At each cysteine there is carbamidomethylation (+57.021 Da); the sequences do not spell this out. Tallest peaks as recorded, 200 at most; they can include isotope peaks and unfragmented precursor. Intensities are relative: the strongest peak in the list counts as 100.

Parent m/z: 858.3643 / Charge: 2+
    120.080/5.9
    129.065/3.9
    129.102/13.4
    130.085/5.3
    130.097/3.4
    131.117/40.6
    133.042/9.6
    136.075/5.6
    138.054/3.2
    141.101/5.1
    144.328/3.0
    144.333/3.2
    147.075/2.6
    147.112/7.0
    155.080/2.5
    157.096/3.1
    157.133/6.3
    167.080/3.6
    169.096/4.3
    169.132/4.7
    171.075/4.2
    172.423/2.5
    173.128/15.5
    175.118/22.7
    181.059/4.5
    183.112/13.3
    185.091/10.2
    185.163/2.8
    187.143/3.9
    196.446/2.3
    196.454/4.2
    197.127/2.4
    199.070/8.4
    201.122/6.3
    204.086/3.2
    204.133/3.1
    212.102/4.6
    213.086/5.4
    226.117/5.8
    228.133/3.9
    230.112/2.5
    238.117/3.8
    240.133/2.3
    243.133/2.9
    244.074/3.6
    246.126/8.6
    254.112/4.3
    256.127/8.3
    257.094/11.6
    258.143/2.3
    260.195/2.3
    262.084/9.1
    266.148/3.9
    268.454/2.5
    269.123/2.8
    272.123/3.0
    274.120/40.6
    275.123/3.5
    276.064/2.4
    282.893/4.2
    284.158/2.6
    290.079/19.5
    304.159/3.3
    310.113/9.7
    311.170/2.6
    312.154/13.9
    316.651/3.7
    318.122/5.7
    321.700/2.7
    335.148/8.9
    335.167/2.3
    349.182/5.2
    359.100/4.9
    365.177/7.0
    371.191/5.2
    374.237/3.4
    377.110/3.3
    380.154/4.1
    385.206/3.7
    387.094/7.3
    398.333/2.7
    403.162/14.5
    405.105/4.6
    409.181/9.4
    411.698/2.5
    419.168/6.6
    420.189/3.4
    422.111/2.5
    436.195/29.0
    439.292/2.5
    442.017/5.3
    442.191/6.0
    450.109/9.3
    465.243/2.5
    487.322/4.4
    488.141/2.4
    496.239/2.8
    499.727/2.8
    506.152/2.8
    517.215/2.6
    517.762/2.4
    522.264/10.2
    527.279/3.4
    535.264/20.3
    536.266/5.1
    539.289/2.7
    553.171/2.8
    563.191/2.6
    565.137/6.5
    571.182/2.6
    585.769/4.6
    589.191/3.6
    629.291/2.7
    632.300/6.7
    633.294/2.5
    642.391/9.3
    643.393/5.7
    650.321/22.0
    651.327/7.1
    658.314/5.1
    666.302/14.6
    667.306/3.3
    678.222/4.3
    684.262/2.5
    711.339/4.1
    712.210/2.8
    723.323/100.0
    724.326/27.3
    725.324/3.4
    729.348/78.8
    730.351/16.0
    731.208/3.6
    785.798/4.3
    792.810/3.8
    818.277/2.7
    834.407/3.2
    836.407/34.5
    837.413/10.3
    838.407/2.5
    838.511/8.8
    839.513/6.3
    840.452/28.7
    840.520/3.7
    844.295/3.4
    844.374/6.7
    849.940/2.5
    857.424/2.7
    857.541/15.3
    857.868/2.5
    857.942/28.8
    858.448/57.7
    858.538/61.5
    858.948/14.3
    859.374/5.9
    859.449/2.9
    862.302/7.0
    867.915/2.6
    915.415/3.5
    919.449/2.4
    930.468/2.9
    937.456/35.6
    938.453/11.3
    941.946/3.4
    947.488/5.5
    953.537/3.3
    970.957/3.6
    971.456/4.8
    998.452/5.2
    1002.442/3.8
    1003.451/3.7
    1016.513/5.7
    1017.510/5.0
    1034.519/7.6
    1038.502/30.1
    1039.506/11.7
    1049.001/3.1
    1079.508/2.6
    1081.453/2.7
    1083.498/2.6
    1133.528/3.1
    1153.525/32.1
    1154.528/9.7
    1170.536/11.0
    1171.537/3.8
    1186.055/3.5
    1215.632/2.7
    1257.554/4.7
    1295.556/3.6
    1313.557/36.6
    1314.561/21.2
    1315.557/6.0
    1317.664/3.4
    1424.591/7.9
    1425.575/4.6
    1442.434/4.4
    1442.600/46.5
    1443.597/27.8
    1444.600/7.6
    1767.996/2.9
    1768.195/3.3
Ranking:
- LCECDTTLGMVTCR, probability 99%
Calculated mass: 1714.7147 Da; Precursor error: -0.4 ppm; Intensity explained: 45%; Bonds covered: 12 of 13; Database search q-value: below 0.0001; Protein: Fc gamma binding protein (FCGBP, A0A671TVG4); Residues: 1965-1978; Species: Sparus aurata; Neutral mass: 1714.714 Da
What each peak is:
133.042: imm(C(cam))
173.128: int(VT-CO)
175.118: y1
183.112: int(VT-H2O)
201.122: int(VT)
244.074: int(TC-H2O)
246.126: a2
262.084: int(TC)
274.120: b2
275.123: b2 13C
276.064: int(CD)
290.079: int(CE)
318.122: y2-NH3
335.148: y2
359.100: int(CDT-H2O)
377.110: int(CDT)
387.094: int(ECD-H2O)
403.162: b3
405.105: int(ECD)
419.168: y3-NH3
436.195: y3
450.109: int(CEC)
506.152: int(ECDT)
535.264: y4
536.266: y4 13C
563.191: b4
565.137: int(CECD)
666.302: y5
667.306: y5 13C
678.222: b5
723.323: y6
724.326: y6 13C
725.324: y6 13C2
792.810: y13-H2O++
836.407: y7
837.413: y7 13C
862.302: b7-H2O
919.449: y8-H2O
937.456: y8
938.453: y8 13C
1038.502: y9
1039.506: y9 13C
1153.525: y10
1154.528: y10 13C
1295.556: y11-H2O
1313.557: y11
1314.561: y11 13C
1315.557: y11 13C2
1424.591: y12-H2O
1425.575: y12-NH3
1442.600: y12
1443.597: y12 13C
1444.600: y12 13C2

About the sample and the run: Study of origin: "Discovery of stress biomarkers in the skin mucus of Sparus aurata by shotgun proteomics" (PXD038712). This sample is of Sparus aurata origin. Sample details: material: skin mucus; treatment: hypoxia. Digestion enzyme: trypsin. Mass spectrometer used: Q Exactive.